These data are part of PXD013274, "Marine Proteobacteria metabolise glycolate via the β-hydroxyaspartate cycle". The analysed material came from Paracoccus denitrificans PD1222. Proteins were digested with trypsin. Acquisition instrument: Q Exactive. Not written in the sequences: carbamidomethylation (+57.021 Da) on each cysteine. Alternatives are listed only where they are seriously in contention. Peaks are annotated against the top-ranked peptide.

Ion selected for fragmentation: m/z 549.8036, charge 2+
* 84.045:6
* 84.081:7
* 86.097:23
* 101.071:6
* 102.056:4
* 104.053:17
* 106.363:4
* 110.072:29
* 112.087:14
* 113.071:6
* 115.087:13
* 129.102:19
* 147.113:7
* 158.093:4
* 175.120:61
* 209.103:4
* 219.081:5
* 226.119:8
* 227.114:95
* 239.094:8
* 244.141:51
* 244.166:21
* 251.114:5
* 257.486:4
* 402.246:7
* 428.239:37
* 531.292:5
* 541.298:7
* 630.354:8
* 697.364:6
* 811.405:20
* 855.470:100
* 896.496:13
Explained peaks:
mz,ion
175.120,y1 +R
402.246,y3 +NL
531.292,y4 +E
630.354,y5 +V
855.470,y7 +PQ
428.239,y7^2
244.141,b2 +SR
697.364,b6
811.405,b7 +N
158.093,y1-17
227.114,b2-17
541.298,parent-17^2
226.119,int(PQ)
84.045,immonium E-18
86.097,immonium L/I
101.071,immonium Q
102.056,immonium E
112.087,immonium R-17
Sequence: SRPQVENLR (0.99)
Molecular formula: C45H79N17O15; Calculated monoisotopic mass: 1097.5942 Da; Intensity explained: 74%; Measured neutral mass: 1097.593 Da; Residues whose order the peaks leave open: S1-R2, P3-Q4